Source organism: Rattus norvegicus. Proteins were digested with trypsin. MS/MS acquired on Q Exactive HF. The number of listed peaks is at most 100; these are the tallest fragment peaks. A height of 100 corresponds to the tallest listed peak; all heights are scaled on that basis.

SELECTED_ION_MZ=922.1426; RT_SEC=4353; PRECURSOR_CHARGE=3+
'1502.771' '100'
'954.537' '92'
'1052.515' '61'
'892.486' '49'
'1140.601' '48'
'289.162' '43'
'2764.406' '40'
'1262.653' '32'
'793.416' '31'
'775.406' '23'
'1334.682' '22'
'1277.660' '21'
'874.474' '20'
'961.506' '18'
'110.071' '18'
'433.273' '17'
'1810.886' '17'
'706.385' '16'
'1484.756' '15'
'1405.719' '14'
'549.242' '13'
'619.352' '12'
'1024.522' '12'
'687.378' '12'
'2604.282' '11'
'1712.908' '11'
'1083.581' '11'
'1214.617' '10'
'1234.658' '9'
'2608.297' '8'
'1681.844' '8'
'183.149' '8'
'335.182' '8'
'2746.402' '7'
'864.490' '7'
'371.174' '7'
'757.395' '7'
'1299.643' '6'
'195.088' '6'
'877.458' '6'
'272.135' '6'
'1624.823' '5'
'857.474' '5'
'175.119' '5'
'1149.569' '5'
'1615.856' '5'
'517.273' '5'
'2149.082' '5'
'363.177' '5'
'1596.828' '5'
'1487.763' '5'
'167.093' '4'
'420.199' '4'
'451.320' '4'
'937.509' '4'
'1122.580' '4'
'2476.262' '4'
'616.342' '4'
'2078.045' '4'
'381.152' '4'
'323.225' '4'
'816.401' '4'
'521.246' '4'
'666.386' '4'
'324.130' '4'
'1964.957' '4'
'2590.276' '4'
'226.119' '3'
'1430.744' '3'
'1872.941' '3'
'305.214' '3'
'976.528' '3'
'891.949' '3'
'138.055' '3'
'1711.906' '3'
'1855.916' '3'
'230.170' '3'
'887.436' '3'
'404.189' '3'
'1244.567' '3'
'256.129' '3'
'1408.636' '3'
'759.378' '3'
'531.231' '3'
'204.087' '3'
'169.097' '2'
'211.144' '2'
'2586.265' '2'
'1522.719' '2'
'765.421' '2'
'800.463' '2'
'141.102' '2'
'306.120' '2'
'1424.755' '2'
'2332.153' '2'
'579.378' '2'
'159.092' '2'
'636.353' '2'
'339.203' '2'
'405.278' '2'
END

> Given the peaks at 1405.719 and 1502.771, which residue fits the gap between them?
Here the gap is 97.052, a match for proline (P) with its residue mass of 97.053.

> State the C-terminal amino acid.
The residue is arginine (R).

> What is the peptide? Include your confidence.
[+304.2071]-QWSSVC[+57.0215]PLPAGHGEPGIAVLDNR
Certainty: very strong, 99%

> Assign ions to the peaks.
{"immonium H": 110.07, "internal PA-CO": 141.10, "immonium W": 159.09, "internal GH-CO": 167.09, "internal PA": 169.10, "y1": 175.12, "internal PL-CO": 183.15, "internal GH": 195.09, "internal PL": 211.14, "internal PAG": 226.12, "y2-NH3": 272.14, "y2": 289.16, "cleaved tag": 305.21, "internal HGE-H2O": 306.12, "internal HGE": 324.13, "internal LPAG": 339.20, "internal PAGH": 363.18, "internal C[+57.0215]PL": 371.17, "internal GHGE": 381.15, "y3": 404.19, "a1": 405.28, "internal PAGHG": 420.20, "b1": 433.27, "y4": 517.27, "internal PAGHGE": 549.24, "y5": 616.34, "b2": 619.35, "y6": 687.38, "b3": 706.39, "a4": 765.42, "b4-H2O": 775.41, "b4": 793.42, "y7": 800.46, "a5": 864.49, "b5-H2O": 874.47, "b5": 892.49, "y9-NH3": 937.51, "y9": 954.54, "a6": 1024.52, "b6": 1052.52, "y10": 1083.58, "y11-H2O": 1122.58, "y11": 1140.60, "b7": 1149.57, "a8": 1234.66, "b8": 1262.65, "y12": 1277.66, "y13": 1334.68, "y14": 1405.72, "b10": 1430.74, "y15-H2O": 1484.76, "b11": 1487.76, "y15": 1502.77, "a12": 1596.83, "y16": 1615.86, "b12": 1624.82, "b13": 1681.84, "y17": 1712.91, "b14": 1810.89, "y18-NH3": 1855.92, "y18": 1872.94, "b16": 1964.96, "b17": 2078.05, "b18": 2149.08, "y22": 2332.15, "b21": 2476.26, "p": 2764.41}

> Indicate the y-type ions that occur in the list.
y1, y2, y3, y4, y5, y6, y7, y9, y10, y11, y12, y13, y14, y15, y16, y17, y18 and y22.

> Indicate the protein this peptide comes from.
Kelch-like protein 22 (Klhl22, D3ZZC3), residues 523 to 545.